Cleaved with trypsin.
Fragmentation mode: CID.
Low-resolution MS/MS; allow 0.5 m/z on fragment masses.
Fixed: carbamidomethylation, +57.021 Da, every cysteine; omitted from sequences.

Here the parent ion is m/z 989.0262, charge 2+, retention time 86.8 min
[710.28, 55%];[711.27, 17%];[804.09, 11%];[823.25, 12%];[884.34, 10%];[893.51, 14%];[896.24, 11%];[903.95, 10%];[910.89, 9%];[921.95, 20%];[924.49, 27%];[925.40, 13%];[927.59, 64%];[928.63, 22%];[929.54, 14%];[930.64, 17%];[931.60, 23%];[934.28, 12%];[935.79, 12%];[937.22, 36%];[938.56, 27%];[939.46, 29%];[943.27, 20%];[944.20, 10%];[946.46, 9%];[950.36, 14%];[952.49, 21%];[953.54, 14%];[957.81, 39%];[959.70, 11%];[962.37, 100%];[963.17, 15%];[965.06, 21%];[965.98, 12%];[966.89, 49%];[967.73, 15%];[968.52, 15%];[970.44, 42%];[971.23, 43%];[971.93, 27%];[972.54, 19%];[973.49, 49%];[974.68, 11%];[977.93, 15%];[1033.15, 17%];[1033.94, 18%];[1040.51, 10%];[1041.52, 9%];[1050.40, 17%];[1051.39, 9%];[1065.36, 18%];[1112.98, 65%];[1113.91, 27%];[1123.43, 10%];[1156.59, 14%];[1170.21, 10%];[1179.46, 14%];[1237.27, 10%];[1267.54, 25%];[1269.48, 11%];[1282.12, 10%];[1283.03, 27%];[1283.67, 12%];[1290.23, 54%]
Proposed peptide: ILTELLDELNIGDYEVK (confidence 90%)
Mods: none
Elemental formula: C89H145N19O31
Mass error: +1.2 ppm
Intensity explained: 20%
Bonds covered: 5 of 16
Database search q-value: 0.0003
Stretches of unproven order: I1-D7, G12-K17
Matched peaks:
[710.28, 55%] (y(6));[711.27, 17%] (y(6) 13C);[804.09, 11%] (unknown);[823.25, 12%] (y(7));[884.34, 10%] (unknown);[893.51, 14%] (unknown);[896.24, 11%] (unknown);[903.95, 10%] (unknown);[910.89, 9%] (unknown);[921.95, 20%] (unknown);[924.49, 27%] (unknown);[925.40, 13%] (unknown);[927.59, 64%] (b(8));[928.63, 22%] (b(8) 13C);[929.54, 14%] (unknown);[930.64, 17%] (unknown);[931.60, 23%] (unknown);[934.28, 12%] (unknown);[935.79, 12%] (unknown);[937.22, 36%] (y(8));[938.56, 27%] (unknown);[939.46, 29%] (unknown);[943.27, 20%] (unknown);[944.20, 10%] (unknown);[946.46, 9%] (unknown);[950.36, 14%] (unknown);[952.49, 21%] (unknown);[953.54, 14%] (unknown);[957.81, 39%] (unknown);[959.70, 11%] (unknown);[962.37, 100%] (unknown);[963.17, 15%] (unknown);[965.06, 21%] (unknown);[965.98, 12%] (unknown);[966.89, 49%] (unknown);[967.73, 15%] (unknown);[968.52, 15%] (unknown);[970.44, 42%] (unknown);[971.23, 43%] (unknown);[971.93, 27%] (unknown);[972.54, 19%] (unknown);[973.49, 49%] (unknown);[974.68, 11%] (unknown);[977.93, 15%] (unknown);[1033.15, 17%] (unknown);[1033.94, 18%] (unknown);[1040.51, 10%] (b(9));[1041.52, 9%] (unknown);[1050.40, 17%] (y(9));[1051.39, 9%] (y(9) 13C);[1065.36, 18%] (unknown);[1112.98, 65%] (unknown);[1113.91, 27%] (unknown);[1123.43, 10%] (unknown);[1156.59, 14%] (unknown);[1170.21, 10%] (unknown);[1179.46, 14%] (y(10));[1237.27, 10%] (unknown);[1267.54, 25%] (b(11));[1269.48, 11%] (unknown);[1282.12, 10%] (unknown);[1283.03, 27%] (unknown);[1283.67, 12%] (unknown);[1290.23, 54%] (unknown)